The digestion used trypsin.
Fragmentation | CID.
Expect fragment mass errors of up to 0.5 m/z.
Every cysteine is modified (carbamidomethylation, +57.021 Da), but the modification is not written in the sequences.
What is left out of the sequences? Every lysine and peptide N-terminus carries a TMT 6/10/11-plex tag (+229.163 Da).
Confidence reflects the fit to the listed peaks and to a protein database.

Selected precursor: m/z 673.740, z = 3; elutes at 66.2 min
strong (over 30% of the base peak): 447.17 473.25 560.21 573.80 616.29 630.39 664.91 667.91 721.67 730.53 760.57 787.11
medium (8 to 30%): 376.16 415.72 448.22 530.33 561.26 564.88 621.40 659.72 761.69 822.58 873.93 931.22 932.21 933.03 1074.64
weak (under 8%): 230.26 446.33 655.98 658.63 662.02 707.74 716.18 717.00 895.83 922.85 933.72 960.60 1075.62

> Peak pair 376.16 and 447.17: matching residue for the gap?
The interval measures 71.01 and matches alanine (A), residue mass 71.04.

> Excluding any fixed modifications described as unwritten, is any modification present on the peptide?
No reportable modification.

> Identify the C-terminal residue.
Lysine, i.e. K.

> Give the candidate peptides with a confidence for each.
  KNEDNSLSILAK [99%]

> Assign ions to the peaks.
[(376.16, "y1"), (415.72, "b3++"), (447.17, "y2"), (448.22, "y2 isotope"), (473.25, "b4++"), (530.33, "b5++"), (560.21, "y3"), (561.26, "y3 isotope"), (564.88, "b6-H2O++"), (573.80, "b6++"), (621.40, "b7-H2O++"), (630.39, "b7++"), (659.72, "y10++"), (664.91, "b8-H2O++"), (667.91, "precursor-H2O+++"), (707.74, "y11-H2O++"), (730.53, "b9++"), (760.57, "y5"), (761.69, "y5 isotope"), (787.11, "b10++"), (822.58, "b11++"), (960.60, "y7"), (1074.64, "y8"), (1075.62, "y8 isotope")]

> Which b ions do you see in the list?
b3, b4, b5, b6, b7, b9, b10 and b11.

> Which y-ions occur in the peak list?
y1, y2, y3, y5, y7, y8 and y10.